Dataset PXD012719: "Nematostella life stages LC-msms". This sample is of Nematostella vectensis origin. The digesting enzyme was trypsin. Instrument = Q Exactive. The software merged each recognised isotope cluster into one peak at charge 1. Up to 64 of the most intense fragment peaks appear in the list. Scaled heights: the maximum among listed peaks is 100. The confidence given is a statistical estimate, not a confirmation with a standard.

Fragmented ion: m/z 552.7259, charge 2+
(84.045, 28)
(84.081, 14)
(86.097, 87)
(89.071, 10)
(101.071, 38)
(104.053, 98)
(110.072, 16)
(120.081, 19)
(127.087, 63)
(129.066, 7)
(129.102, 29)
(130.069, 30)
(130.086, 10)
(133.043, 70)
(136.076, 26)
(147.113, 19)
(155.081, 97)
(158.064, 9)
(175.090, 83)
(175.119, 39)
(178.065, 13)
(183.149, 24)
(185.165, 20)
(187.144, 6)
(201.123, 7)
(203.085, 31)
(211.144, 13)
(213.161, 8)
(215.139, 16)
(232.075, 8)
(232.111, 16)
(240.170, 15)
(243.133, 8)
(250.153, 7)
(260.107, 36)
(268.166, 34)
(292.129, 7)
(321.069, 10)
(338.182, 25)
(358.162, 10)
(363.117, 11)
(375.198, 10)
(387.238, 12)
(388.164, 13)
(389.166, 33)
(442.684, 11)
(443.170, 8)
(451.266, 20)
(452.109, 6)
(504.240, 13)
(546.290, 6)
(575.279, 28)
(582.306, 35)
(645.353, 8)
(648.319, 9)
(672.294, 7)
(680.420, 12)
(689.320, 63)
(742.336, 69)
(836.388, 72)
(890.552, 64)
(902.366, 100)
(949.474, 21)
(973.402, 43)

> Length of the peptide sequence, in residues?
A total of 8 residues.

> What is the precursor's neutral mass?
1103.437 Da, from (m/z − 1.00728) × 2.

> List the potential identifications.
MAC[Carbamidomethyl]C[Carbamidomethyl]MLYR
How sure: confident

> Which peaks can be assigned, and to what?
| m/z | ion |
|---|---|
| 86.097 | imm L/I |
| 104.053 | imm M |
| 133.043 | imm C(cam) |
| 136.076 | imm Y |
| 175.090 | a2 |
| 175.119 | y1 |
| 203.085 | b2 |
| 338.182 | y2 |
| 363.117 | b3 |
| 443.170 | y6-NH3^2 |
| 451.266 | y3 |
| 452.109 | internal C[Carbamidomethyl]C[Carbamidomethyl]M |
| 582.306 | y4 |
| 742.336 | y5 |
| 902.366 | y6 |
| 973.402 | y7 |

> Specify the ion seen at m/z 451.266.
Identity of m/z 451.266: y3 - the last 3 residues (LYR), charge 1+.